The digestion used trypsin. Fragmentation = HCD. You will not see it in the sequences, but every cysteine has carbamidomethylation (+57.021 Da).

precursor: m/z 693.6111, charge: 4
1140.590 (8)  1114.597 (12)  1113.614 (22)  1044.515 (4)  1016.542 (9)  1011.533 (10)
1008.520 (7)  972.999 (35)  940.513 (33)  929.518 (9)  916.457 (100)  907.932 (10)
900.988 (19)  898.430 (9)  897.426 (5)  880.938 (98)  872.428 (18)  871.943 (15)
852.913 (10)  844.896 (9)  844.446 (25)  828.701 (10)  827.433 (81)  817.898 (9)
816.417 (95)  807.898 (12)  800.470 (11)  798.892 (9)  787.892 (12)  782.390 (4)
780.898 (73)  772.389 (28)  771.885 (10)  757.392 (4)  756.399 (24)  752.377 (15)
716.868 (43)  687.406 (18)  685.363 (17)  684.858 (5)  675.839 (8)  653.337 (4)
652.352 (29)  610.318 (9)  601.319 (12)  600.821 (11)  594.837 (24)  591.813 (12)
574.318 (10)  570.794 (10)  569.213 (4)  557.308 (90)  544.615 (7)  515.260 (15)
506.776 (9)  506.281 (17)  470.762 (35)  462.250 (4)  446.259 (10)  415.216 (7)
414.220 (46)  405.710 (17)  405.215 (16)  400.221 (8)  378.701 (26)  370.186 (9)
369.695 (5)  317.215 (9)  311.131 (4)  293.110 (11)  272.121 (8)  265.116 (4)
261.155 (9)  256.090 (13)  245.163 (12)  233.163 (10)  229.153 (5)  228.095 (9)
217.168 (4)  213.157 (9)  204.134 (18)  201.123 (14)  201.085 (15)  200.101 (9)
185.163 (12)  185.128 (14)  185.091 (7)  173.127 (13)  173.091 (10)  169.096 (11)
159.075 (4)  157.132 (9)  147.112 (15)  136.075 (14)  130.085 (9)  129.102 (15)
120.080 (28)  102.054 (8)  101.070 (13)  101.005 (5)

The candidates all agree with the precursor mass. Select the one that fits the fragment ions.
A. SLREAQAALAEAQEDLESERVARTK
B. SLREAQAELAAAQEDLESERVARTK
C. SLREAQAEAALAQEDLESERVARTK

Which one? A, SLREAQAALAEAQEDLESERVARTK. The matched b and y ions number 22 for A, 15 for B and 15 for C.

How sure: high, 99%
Peak labels:
- imm(Q), 101.07
- imm(E), 102.05
- y1-H2O, 129.10
- y1-NH3, 130.09
- y1, 147.11
- internal AL-CO, 157.13
- internal EA-CO, 173.09
- a2, 173.13
- internal AL, 185.13
- internal AQ, 200.10
- internal EA, 201.09
- b2, 201.12
- internal AEA, 272.12
- b7-H2O++, 369.70
- b7-NH3++, 370.19
- b7++, 378.70
- b8-H2O++, 405.22
- b8-NH3++, 405.71
- b8++, 414.22
- b9-NH3++, 462.25
- b9++, 470.76
- b10++, 506.28
- y14+++, 544.62
- b5, 557.31
- y10++, 594.84
- y11++, 652.35
- b6, 685.36
- y12++, 716.87
- b7, 756.40
- y13-H2O++, 771.89
- y13-NH3++, 772.39
- y13++, 780.90
- y14-NH3++, 807.90
- y14++, 816.42
- b8, 827.43
- y15-H2O++, 871.94
- y15-NH3++, 872.43
- y15++, 880.94
- y16++, 916.46
- y8-NH3, 929.52
- b9, 940.51
- y17++, 973.00
- y18++, 1008.52
- b11, 1140.59